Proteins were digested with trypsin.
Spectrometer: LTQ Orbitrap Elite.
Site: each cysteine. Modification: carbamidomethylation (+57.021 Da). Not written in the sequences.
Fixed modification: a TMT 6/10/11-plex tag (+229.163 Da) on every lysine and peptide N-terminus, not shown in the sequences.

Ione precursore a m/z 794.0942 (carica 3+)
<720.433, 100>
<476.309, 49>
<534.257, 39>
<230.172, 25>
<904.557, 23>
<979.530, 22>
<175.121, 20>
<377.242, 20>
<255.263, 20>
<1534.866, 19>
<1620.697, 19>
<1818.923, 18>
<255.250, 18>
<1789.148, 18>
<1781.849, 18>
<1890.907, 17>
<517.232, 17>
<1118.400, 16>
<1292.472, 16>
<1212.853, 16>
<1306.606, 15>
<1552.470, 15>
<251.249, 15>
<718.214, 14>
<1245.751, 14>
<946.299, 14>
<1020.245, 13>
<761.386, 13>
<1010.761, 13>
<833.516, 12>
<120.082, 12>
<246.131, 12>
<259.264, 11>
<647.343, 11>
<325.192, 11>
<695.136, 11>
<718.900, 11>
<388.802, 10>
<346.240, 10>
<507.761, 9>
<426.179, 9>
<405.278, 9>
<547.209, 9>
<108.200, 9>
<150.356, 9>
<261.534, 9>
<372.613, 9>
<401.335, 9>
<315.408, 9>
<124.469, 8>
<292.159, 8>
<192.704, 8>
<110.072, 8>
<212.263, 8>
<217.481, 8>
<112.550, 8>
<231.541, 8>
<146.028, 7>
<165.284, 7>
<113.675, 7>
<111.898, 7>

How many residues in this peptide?
It contains 19 residues.

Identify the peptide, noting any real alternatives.
FVPFIAVASANCINIPMMR (confidence 99%)

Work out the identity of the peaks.
120.082: F immonium
175.121: y(1)
230.172: tag ion
325.192: internal NIP
377.242: b(1)
476.309: b(2)
517.232: y(4)-NH3
534.257: y(4)
647.343: y(5)
720.433: b(4)
761.386: y(6)
833.516: b(5)
904.557: b(6)
1306.606: y(11)